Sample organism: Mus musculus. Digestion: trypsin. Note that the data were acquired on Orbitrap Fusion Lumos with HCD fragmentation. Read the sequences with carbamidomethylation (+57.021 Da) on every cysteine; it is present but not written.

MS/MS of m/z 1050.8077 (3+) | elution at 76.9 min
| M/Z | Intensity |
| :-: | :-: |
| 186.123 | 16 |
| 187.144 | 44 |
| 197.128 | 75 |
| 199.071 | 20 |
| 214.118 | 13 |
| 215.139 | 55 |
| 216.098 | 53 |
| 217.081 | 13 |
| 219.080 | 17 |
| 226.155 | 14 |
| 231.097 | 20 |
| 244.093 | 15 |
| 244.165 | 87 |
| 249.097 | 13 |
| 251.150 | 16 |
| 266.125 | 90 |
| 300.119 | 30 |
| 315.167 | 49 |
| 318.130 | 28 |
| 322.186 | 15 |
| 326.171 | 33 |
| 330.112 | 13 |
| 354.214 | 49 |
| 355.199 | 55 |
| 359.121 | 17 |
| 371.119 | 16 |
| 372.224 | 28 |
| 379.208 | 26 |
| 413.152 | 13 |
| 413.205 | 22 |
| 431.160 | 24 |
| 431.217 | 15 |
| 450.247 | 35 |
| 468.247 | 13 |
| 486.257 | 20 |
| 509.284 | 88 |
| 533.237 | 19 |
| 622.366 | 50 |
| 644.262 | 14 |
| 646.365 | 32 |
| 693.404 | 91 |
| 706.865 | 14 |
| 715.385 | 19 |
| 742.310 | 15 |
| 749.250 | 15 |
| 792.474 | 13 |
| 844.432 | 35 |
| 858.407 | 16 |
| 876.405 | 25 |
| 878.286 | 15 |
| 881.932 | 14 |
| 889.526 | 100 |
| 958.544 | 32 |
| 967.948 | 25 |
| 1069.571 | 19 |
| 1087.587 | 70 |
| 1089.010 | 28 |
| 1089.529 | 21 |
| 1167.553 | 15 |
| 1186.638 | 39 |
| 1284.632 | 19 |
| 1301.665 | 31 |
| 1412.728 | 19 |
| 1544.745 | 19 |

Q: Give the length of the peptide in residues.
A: It has 28 residues.

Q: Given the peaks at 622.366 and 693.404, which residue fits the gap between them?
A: The two peaks differ by 71.038; this matches alanine (A), residue mass 71.037.

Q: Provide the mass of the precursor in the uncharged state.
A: 3149.401 Da, the result of (m/z minus 1.00728) times 3.

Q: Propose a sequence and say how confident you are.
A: LTESMTNVLEGDSMDQDVES(ph)PVAIHQPK
Confidence: almost certain

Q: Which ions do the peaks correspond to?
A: int. NV-CO at 186.123, a2 at 187.144, b2-H2O at 197.128, int. ES-H2O at 199.071, int. NV at 214.118, b2 at 215.139, int. TN at 216.098, int. ES at 217.081, int. SM at 219.080, y2-H2O at 226.155, int. TE at 231.097, int. DQ at 244.093, y2 at 244.165, int. IH at 251.150, int. HQ at 266.125, int. TES-H2O at 300.119, int. TNV at 315.167, int. TES at 318.130, int. AIH at 322.186, b3-H2O at 326.171, y3-H2O at 354.214, y3-NH3 at 355.199, int. DQD at 359.121, y3 at 372.224, int. IHQ at 379.208, b4-H2O at 413.205, b4 at 431.217, int. AIHQ at 450.247, y4 at 509.284, y5 at 622.366, int. PVAIHQ at 646.365, y6 at 693.404, y7 at 792.474, b8-H2O at 858.407, b8 at 876.405, y16-H3PO4++ at 881.932, y8 at 889.526, y9-H3PO4 at 958.544, y18-H3PO4++ at 967.948, y10-H3PO4 at 1087.587, y20-H3PO4++ at 1089.010, y10-H2O at 1167.553, y11 at 1284.632